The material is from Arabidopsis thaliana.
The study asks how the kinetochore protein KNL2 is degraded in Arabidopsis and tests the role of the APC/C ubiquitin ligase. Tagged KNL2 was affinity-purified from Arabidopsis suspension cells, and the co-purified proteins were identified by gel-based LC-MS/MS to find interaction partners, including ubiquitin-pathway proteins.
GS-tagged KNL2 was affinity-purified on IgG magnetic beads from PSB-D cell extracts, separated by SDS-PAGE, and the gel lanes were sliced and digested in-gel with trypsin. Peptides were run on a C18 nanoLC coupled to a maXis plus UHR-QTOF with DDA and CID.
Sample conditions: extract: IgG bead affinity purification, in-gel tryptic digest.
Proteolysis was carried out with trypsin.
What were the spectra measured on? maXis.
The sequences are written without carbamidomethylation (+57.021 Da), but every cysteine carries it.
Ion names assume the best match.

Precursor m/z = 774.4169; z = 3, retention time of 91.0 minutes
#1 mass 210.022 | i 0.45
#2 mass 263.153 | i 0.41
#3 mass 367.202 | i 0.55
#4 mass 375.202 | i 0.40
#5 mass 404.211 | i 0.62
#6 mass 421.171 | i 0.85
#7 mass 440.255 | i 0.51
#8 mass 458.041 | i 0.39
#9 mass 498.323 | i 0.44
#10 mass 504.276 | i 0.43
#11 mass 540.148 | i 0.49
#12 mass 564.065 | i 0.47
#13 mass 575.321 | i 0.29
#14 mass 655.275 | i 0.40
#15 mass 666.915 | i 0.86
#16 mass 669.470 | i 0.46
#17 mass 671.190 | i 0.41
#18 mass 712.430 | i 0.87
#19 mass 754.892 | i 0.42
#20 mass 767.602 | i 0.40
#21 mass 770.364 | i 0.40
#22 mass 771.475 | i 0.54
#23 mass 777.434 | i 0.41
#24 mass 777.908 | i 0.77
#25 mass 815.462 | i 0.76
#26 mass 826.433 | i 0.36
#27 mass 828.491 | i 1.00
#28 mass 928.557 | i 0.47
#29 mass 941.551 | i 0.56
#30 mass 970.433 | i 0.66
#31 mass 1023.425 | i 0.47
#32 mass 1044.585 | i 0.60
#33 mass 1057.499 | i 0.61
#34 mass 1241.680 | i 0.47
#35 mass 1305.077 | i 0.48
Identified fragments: 404.211 is y4 | 421.171 is b3 | 815.462 is y8 | 928.557 is y9
Ranked matches:
  EQYPSTISFLNLINALIAGEK (prob. 0.60)
  anything else (prob. 0.40)